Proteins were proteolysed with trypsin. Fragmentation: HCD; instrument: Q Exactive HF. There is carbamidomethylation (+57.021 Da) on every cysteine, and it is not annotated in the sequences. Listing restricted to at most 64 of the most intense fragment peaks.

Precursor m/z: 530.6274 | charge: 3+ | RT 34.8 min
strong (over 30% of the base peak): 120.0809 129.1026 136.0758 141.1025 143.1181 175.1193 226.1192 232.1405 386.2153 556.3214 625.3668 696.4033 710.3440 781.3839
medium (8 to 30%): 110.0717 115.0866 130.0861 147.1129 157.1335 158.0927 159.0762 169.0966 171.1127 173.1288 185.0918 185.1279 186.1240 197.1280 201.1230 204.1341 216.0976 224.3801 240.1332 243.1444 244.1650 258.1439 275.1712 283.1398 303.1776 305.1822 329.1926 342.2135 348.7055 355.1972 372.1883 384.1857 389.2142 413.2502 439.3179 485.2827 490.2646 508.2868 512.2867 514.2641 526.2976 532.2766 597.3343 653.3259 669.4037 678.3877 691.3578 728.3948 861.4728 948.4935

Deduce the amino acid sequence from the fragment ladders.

The precursor at m/z 530.6274 with charge 3+ has a neutral mass of 1588.860 Da.

y ions, from the C-terminus, starting at water plus a proton (19.018):
y1 147.1129: +128.0951 = K
y2 204.1341: +57.0212 = G
y3 275.1712: +71.0371 = A
y4 389.2142: +114.0430 = N
y5 490.2646: +101.0504 = T
y6 653.3259: +163.0613 = Y
y7 710.3440: +57.0181 = G
y8 781.3839: +71.0399 = A
MH+ minus the last y ion: 808.48 = a gap, left open

The b series goes from the N-terminus, and its starting value is a proton (1.007):
b2 243.1444: +242.1371 = perhaps E + L/I, or K + N (order unknown)
b3 342.2135: +99.0691 = V
b5 526.2976: +184.0841 = perhaps P + S (order unknown)
b6 625.3668: +99.0692 = V
b7 696.4033: +71.0365 = A

Across the two ladders, b 696.4033 to the complement of y 781.3839: 113.09 = L/I

So far the sequence reads [242.1371]V[184.0841]VALAGYTNAGK, with masses in place of the unread parts. Each L may be isoleucine.

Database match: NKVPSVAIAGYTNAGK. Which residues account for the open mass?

242.1371 = NK (calculated 242.138)
184.0841 = PS (calculated 184.085)
Peptide mass: 1588.857 Da (calculated).

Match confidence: secure, 99%
Assignments: y1 = 147.11, y2 = 204.13, y3 = 275.17, y4 = 389.21, y5 = 490.26, y6 = 653.33, y7 = 710.34, y8 = 781.38, b2 = 243.14, b3 = 342.21, b5 = 526.30, b6 = 625.37, b7 = 696.40, b7^2 = 348.71, y1-18 = 129.10, y1-17 = 130.09, y2-18 = 186.12, y3-17 = 258.14, y4-17 = 372.19, b2-17 = 226.12, b5-18 = 508.29, b7-18 = 678.39, internal VA-28 = 143.12, internal AI-28 = 157.13, internal VA = 171.11, internal PS = 185.09, internal AI = 185.13, internal VP = 197.13, internal TN = 216.10, internal PSVA = 355.20, Imm-Y = 136.08